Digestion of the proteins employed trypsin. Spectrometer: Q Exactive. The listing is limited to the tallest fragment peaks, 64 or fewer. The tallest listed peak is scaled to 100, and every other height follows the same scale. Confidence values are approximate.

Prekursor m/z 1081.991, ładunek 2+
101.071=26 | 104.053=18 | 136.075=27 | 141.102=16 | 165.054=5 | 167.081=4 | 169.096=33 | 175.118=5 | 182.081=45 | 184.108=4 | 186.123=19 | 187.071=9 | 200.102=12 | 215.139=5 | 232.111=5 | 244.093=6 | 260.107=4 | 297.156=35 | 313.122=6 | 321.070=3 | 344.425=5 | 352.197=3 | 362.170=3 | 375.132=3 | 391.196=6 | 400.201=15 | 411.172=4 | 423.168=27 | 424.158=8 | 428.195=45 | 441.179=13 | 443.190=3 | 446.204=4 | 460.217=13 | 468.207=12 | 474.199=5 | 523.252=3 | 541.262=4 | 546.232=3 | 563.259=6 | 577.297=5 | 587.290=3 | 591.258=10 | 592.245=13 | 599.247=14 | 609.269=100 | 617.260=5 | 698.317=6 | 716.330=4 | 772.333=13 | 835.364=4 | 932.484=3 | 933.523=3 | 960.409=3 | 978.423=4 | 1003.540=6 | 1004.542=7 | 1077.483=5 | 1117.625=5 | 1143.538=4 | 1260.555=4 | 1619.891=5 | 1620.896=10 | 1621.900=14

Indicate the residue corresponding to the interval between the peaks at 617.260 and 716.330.
The peaks are 99.070 apart, matching valine (V) with residue mass 99.068.

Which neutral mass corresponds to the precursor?
2161.967 Da. Working: subtract the proton mass 1.00728 from the m/z, then multiply by 2.

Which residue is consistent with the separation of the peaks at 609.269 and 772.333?
Gap: 163.064 | Match: tyrosine (Y) | Residue mass: 163.063

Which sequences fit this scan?
EIGEGMVFDVNSLYPAQMY
Reliability: 0.99

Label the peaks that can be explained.
101.07: immonium Q
104.05: immonium M
136.08: immonium Y
141.10: PA-28 internal
169.10: PA internal
182.08: y1
187.07: GE internal
200.10: AQ internal
215.14: a2
232.11: QM-28 internal
244.09: GEG internal
260.11: QM internal
297.16: PAQ internal
313.12: y2
362.17: VFD internal
375.13: GEGM internal
423.17: y3-18
424.16: y3-17
428.20: PAQM internal
441.18: y3
460.22: YPAQ internal
468.21: b5-18
592.25: y5-17
599.25: b6-18
609.27: y5
617.26: b6
698.32: b7-18
716.33: b7
772.33: y6
960.41: b9-18
978.42: b9
1077.48: b10
1260.56: b12-18